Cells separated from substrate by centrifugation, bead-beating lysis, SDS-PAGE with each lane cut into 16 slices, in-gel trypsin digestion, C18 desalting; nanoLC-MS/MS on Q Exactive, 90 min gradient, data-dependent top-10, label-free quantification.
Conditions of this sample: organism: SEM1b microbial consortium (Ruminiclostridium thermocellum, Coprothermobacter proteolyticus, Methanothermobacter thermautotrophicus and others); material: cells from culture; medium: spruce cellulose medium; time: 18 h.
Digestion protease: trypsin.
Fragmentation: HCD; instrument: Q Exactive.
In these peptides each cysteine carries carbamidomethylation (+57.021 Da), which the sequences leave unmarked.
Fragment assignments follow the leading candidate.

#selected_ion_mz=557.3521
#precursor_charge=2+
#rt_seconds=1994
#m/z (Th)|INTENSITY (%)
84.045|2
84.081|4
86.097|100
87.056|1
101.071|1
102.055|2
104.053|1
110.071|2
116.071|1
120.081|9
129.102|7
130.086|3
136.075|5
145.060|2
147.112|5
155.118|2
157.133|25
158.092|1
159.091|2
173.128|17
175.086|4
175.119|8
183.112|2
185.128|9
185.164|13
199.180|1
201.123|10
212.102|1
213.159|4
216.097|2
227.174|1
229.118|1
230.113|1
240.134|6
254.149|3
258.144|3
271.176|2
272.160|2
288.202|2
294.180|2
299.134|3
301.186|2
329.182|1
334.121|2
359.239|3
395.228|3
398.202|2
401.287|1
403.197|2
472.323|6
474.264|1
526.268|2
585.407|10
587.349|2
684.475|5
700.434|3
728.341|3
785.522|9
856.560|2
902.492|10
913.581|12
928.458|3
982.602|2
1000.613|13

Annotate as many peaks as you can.
86.097 is L/I immonium, 145.060 is SG internal, 157.133 is LA-CO internal, 158.092 is y1-NH3, 173.128 is a2, 175.119 is y1, 183.112 is b2-H2O, 185.128 is LA internal, 185.164 is VL-CO internal, 199.180 is IL-CO internal, 201.123 is b2, 212.102 is GAT-H2O internal, 213.159 is VL internal, 216.097 is SGA internal, 227.174 is IL internal, 230.113 is GAT internal, 240.134 is b3-H2O, 254.149 is ATV-H2O internal, 258.144 is b3, 271.176 is y2-NH3, 272.160 is ATV internal, 288.202 is y2, 301.186 is a4, 329.182 is b4, 401.287 is y3, 472.323 is y4, 585.407 is y5, 684.475 is y6, 785.522 is y7, 856.560 is y8, 913.581 is y9, 982.602 is y10-H2O, 1000.613 is y10

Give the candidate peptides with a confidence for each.
* ISGATVLAILR 0.99

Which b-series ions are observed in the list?
b2, b3 and b4.